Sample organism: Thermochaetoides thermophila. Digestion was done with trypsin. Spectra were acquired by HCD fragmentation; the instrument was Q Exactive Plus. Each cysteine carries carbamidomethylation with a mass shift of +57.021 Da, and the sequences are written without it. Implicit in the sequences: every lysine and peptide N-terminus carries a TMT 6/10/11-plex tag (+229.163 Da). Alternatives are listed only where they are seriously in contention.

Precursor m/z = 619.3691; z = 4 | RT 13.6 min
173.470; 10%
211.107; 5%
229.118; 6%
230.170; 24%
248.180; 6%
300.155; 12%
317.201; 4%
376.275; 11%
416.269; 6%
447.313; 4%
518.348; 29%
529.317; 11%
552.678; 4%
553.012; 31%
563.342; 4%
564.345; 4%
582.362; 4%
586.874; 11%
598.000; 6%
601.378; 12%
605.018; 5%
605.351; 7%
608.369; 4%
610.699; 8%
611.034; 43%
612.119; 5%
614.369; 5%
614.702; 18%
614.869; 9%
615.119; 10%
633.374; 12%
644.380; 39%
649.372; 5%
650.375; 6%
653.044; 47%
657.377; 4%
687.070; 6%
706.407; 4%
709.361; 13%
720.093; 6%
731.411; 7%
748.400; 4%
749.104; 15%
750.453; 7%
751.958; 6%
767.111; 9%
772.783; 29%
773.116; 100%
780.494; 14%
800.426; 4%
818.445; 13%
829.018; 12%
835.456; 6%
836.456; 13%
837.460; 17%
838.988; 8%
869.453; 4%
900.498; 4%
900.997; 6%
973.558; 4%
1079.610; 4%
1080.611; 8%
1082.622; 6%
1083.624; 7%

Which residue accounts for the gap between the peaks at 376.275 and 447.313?
The spacing of 71.038 matches alanine (A), whose residue mass is 71.037.

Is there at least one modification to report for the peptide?
No modifications to list.

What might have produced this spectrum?
SVLDSSPPKKDDAAK
ID confidence: 99%

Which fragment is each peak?
y1 = 376.275, y2 = 447.313, y3 = 518.348, y4 = 633.374, y5 = 748.400, y8^2 = 780.494, y9^2 = 829.018, y9^3 = 553.012, y11^3 = 611.034, y12^2 = 973.558, y12^3 = 649.372, y13^3 = 687.070, y14^3 = 720.093, b1 = 317.201, b2 = 416.269, b4 = 644.380, b5 = 731.411, b6 = 818.445, b11^3 = 614.702, b12^3 = 653.044, b6-18 = 800.426, precursor-18^4 = 614.869, precursor-17^4 = 615.119, int. LD = 229.118, tag ion = 230.170

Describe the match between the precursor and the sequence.
That is an error of -3.6 ppm, since the calculated m/z is 619.3714.

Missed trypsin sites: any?
Cleavage was missed after K9 and K10, for a total of 2.

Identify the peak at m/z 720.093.
Ion y14^3 is the peak at m/z 720.093: the last 14 residues (VLDSSPPKKDDAAK), charge 3+.